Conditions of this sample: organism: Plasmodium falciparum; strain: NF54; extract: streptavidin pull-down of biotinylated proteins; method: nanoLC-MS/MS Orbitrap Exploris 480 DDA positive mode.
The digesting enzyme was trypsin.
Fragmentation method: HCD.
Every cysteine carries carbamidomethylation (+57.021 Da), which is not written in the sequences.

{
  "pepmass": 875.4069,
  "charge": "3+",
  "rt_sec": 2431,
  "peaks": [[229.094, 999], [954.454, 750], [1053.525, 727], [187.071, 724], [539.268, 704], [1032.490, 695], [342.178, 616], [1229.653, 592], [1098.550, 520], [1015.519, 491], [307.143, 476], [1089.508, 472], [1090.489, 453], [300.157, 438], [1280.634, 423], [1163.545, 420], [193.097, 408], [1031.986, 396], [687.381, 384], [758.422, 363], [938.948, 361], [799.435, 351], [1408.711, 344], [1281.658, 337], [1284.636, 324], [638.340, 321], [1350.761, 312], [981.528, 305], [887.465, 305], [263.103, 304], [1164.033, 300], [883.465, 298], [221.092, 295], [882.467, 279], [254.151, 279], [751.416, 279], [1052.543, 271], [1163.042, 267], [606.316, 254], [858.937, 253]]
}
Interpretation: EGIFDGECGDQLNHAVMLVGFGMK
Confidence: 0.99
Share of listed intensity explained: 38%
Bond coverage: 12 of 23
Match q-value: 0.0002
Precursor neutral mass: 2623.199 Da
Order not fixed by the main ion series: E1-G2, G6-E7, G9-H14, G20-K24
Peak annotations:
539.268,y5
638.340,y6 +V
751.416,y7 +L
882.467,y8 +M
981.528,y9 +V
1052.543,y10 +A
858.937,y16++
938.948,y17++ +C
1031.986,y19++ +GE
1089.508,y20++ +D
1163.042,y21++ +F
187.071,b2 +EG
300.157,b3 +I
883.465,y8 13C
1032.490,y19++ 13C
1163.545,y21++ 13C
Likely co-fragmented peptide: RVEESVVNQGWITLQEAGINLDR [z=3] - y6 687.381, y7 758.422, b7 799.435, y8 887.465, y9 1015.519, y11 1229.653, b11 1284.636